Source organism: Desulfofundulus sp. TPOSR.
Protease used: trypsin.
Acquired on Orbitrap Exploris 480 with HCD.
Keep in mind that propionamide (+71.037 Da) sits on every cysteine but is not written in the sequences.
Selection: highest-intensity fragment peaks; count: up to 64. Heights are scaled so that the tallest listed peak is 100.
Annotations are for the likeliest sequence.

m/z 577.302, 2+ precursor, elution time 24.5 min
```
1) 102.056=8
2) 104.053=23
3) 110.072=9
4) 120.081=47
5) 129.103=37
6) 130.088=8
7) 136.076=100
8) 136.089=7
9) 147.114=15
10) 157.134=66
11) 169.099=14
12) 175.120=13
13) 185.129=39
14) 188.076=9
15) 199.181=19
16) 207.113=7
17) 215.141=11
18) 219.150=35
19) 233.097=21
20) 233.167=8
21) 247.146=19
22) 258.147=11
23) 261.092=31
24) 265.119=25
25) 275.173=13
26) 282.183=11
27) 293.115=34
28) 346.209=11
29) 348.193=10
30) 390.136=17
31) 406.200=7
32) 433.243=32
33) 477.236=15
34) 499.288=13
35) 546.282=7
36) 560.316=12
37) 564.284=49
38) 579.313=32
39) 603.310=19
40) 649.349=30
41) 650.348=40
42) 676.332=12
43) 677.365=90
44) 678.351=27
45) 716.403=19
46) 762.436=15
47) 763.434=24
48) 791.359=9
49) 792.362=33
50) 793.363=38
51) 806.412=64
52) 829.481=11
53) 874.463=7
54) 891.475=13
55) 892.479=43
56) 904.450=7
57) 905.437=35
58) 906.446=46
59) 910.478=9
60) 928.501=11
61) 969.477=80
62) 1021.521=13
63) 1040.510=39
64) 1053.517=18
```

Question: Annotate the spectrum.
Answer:
Imm-E: 102.056
Imm-M: 104.053
y1-H2O: 129.103
y1-NH3: 130.088
Imm-Y: 136.076
y1: 147.114
a2: 157.134
b2: 185.129
y2-NH3: 258.147
int. YE-CO: 265.119
y2: 275.173
int. YE: 293.115
y3: 346.209
b3: 348.193
int. YEI: 406.200
y4: 433.243
b4: 477.236
y5: 564.284
y6: 677.365
y7: 806.412
y8: 969.477
y9: 1040.510

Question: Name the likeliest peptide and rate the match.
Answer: LAYEIMSAQK
How sure: confident